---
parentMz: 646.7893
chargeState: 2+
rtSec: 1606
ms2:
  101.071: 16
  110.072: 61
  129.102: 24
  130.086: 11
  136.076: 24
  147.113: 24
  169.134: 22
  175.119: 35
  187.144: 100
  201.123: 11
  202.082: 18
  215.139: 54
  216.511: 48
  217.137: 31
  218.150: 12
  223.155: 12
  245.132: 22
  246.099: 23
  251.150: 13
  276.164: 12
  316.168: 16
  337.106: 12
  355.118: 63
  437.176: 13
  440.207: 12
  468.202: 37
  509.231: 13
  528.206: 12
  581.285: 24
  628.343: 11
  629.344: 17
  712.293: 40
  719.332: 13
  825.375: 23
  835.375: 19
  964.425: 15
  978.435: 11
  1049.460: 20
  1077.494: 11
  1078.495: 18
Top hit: GC[+57.0215]HILPSHDEGA
Estimated confidence: fairly confident, 90%
Modified residues: carbamidomethylation on C2; Calculated mass: 1291.5615 Da; Precursor mass error: +1.9 ppm; Matched intensity: 32%; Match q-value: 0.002; From protein: Polymeric immunoglobulin receptor (Pigr, O70570); Species: Mus musculus
Annotation: 528.206: y5+; 712.293: y7+; 825.375: y8+; 355.118: b3+; 468.202: b4+; 581.285: b5+; 509.231: b9++; 337.106: b3-H2O+; 440.207: a4+; 437.176: internal-PSHD; 110.072: Imm-H

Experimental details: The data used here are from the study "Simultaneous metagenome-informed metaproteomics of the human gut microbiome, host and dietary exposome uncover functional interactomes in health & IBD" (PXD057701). Species in the dataset: Homo sapiens and Mus musculus. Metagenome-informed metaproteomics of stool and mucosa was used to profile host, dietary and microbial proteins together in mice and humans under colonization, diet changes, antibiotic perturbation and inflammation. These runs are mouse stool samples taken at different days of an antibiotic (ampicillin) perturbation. Proteins were cut into peptides with trypsin. How were the ions fragmented? By HCD.